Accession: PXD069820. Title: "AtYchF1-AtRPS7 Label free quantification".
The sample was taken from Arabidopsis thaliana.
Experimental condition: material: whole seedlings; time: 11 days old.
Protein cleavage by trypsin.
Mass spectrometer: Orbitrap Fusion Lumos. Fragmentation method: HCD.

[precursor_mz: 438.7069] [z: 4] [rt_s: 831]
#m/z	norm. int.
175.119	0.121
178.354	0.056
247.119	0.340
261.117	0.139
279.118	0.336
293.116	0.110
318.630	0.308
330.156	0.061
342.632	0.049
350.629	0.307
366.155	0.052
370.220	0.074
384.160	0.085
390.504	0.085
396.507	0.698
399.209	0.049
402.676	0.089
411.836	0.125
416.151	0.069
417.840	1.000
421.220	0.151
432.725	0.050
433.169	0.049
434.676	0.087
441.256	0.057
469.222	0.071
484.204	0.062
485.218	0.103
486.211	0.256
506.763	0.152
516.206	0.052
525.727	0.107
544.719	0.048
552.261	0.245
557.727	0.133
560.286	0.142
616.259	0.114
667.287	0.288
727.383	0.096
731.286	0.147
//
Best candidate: HGFSGM(ox)PASHGASLSHR
ID confidence: 90%
Mods: oxidation on M6
Chemical formula: C73H110N26O23S
Precursor error: +1.5 ppm
Share of listed intensity explained: 11%
Neutral mass: 1750.798 Da
Order not fixed by the main ion series: H1-G5, P7-S9, G11-L14, S15-H16
What each peak is: y1+ +R 175.119; y3+ +SH 399.209; y7+ 727.383; y8++ +H 432.725; y11++ +PAS 560.286; b5+ 486.211